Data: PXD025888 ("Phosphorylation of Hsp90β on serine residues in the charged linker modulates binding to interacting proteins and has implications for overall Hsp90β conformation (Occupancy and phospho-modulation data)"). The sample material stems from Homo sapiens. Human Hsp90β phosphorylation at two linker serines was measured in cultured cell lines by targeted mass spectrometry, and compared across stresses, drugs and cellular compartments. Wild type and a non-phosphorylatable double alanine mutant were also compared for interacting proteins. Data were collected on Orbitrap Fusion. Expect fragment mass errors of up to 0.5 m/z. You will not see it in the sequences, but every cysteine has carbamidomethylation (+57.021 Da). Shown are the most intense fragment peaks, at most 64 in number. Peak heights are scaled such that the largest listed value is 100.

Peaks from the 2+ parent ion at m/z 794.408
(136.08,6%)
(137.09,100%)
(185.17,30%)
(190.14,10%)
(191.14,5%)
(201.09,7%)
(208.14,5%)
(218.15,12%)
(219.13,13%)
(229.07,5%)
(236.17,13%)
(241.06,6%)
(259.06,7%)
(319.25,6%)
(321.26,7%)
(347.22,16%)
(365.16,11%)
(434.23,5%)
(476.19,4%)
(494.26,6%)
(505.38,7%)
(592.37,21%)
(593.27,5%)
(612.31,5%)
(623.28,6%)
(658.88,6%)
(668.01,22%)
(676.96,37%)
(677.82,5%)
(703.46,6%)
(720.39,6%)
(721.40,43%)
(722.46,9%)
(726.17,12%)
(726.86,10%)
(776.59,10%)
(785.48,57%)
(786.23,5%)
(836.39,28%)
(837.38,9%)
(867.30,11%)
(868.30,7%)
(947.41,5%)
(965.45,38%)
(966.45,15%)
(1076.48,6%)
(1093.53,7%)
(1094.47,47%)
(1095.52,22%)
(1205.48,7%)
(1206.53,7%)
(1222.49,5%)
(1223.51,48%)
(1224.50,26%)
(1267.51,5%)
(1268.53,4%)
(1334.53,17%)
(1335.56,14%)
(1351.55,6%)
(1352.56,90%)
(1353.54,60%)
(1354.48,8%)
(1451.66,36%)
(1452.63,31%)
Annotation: y1 +R[Label:13C(6)15N(4)] at 185.17; y2 +K[Label:13C(6)15N(2)] at 321.26; y3 +L at 434.23; y4 +A at 505.38; y5 +S at 592.37; y6 +E at 721.40; y7 +D at 836.39; y8 +E at 965.45; y9 +E at 1094.47; y10 +E at 1223.51; y10^2 at 612.31; y11 +E at 1352.56; y11^2 at 676.96; y12 +V at 1451.66; y12^2 at 726.17; b2 +K[Label:13C(6)15N(2)]V at 236.17; b3 +E at 365.16; b4 +E at 494.26; b5 +E at 623.28; b7 +ED at 867.30; b11 at 1267.51; y6-H2O at 703.46; y8-H2O at 947.41; y9-H2O at 1076.48; y10-H2O at 1205.48; y11-H2O at 1334.53; y11-H2O^2 at 668.01; b2-H2O at 218.15; b2-NH3 at 219.13; b3-H2O at 347.22; b4-H2O at 476.19; a2 at 208.14; prec-H2O^2 at 785.48; y5 13C at 593.27; y6 13C at 722.46; y7 13C at 837.38; b7 13C at 868.30; y8 13C at 966.45; y9 13C at 1095.52; y10 13C at 1224.50; b11 13C at 1268.53; y11 13C at 1353.54; y12 13C at 1452.63
Proposed peptides: {"K[Label:13C(6)15N(2)]VEEEEDESALK[Label:13C(6)15N(2)]R[Label:13C(6)15N(4)]": "99%"}
Chemical formula: C46[13C]18H108N10[15N]8O27
Calculated mass: 1586.7998 Da
Explained intensity: 78%
Backbone bonds with an ion: 12 of 12